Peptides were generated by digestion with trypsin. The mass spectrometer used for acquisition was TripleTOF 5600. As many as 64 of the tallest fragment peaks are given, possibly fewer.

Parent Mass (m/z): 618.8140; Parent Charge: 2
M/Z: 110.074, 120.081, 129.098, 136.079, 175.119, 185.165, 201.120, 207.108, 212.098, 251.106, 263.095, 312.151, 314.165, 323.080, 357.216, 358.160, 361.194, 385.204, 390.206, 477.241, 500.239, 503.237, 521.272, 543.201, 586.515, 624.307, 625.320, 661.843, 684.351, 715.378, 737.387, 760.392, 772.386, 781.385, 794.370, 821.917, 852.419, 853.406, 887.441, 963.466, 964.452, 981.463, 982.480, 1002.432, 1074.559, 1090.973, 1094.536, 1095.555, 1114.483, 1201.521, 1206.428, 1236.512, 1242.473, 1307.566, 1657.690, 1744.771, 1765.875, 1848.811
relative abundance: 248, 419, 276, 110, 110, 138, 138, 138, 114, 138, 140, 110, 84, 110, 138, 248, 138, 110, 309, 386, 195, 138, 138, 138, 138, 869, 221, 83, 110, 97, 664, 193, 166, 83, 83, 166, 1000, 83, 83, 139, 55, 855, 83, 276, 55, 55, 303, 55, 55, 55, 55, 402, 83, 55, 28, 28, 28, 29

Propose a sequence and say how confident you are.
AALEDIFSSQR (confidence 0.99)

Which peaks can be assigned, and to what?
immonium F = 120.08 | y1 = 175.12 | int(LED) = 358.16 | b4 = 385.20 | y3 = 390.21 | y4 = 477.24 | b5 = 500.24 | y5 = 624.31 | y6 = 737.39 | b7 = 760.39 | y7 = 852.42 | y8-18 = 963.47 | y8-17 = 964.45 | y8 = 981.46 | y9 = 1094.54

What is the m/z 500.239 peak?
m/z 500.239 is b5: the first 5 residues (AALED), charge 1+.

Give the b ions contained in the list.
b4, b5 and b7.